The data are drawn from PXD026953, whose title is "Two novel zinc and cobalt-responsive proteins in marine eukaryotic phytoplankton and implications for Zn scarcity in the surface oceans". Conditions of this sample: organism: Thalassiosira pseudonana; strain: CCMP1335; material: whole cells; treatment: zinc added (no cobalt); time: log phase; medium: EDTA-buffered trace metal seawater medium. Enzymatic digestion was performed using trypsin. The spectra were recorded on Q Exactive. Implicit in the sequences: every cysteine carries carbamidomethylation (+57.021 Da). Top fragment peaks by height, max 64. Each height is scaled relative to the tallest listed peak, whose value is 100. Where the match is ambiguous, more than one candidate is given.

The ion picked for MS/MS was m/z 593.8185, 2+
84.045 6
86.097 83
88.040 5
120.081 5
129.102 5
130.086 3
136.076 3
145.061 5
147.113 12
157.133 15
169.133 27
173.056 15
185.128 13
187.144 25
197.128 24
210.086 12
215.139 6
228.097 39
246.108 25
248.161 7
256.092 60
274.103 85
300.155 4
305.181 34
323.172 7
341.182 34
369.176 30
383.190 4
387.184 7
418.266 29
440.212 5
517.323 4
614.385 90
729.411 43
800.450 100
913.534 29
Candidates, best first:
1. DGTIADPVLGTK: 99%
Mods: none | Formula: C51H87N13O19 | Theoretical neutral mass: 1185.6241 Da | Precursor error: -1.4 ppm | Share of listed intensity explained: 88% | Cleavages seen: 9 of 11 | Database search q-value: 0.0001 | Residues the ladder does not order: D1-G2, P7-V8
Peak labels: 86.097 [L/I immonium], 88.040 [a1], 129.102 [y1-18], 130.086 [y1-17], 145.061 [a2], 147.113 [y1], 157.133 [int IA-28], 169.133 [int PV-28], 173.056 [b2], 185.128 [int IA], 187.144 [int TI-28], 197.128 [int PV], 215.139 [int TI], 246.108 [a3], 248.161 [y2], 256.092 [b3-18], 274.103 [b3], 300.155 [int IAD], 305.181 [y3], 369.176 [b4-18], 383.190 [int ADPV], 387.184 [b4], 418.266 [y4], 440.212 [b5-18], 614.385 [y6], 729.411 [y7], 800.450 [y8], 913.534 [y9]